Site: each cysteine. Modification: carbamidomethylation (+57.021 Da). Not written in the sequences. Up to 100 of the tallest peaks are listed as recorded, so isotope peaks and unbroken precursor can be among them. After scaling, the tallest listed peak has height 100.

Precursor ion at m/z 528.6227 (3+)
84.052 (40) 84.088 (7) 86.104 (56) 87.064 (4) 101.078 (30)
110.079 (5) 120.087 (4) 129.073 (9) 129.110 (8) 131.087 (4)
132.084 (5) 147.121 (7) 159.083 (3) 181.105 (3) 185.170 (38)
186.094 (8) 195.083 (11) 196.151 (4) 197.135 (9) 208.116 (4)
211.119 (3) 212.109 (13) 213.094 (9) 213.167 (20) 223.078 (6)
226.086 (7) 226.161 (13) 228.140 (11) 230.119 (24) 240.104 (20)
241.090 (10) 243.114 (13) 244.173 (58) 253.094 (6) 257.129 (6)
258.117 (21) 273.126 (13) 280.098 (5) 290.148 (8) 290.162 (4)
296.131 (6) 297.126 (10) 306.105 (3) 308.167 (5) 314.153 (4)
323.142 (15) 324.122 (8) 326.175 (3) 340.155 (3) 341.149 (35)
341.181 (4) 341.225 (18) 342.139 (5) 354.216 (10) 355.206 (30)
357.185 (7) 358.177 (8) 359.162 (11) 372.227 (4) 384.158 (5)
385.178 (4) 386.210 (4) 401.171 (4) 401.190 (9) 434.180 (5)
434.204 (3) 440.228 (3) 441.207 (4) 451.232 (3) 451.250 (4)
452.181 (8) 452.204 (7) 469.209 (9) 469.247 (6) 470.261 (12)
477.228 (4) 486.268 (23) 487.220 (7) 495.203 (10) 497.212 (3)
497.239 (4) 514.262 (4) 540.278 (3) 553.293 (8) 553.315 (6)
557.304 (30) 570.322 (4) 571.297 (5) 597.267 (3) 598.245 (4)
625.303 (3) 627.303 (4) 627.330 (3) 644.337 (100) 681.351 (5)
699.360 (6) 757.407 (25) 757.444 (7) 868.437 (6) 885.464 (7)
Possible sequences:
1) IVQETQQLSANQPK: 99%
Modified residues: none
Chemical formula: C67H114N20O24
Error: +9.3 ppm
Explained intensity: 25%
Bond coverage: 9 of 13
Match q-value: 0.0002
Observed mass: 1582.846 Da
Residues the ladder does not order: I1-Q3, Q12-K14
Marked peaks: 314.15 is y6-NH3^2 | 341.23 is b3 | 354.22 is y3-H2O | 372.23 is y3 | 469.25 is y4-NH3 | 470.26 is b4 | 486.27 is y4 | 540.28 is y5-NH3 | 553.29 is b5-H2O | 557.30 is y5 | 571.30 is b5 | 627.30 is y6-NH3 | 644.34 is y6 | 681.35 is b6-H2O | 699.36 is b6 | 757.41 is y7 | 868.44 is y8-NH3 | 885.46 is y8

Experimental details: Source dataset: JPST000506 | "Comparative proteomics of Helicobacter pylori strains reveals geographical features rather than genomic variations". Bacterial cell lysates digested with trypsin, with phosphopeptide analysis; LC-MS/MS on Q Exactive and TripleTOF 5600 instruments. Conditions of this sample: organism: Helicobacter pylori. Proteins were cut into peptides with trypsin.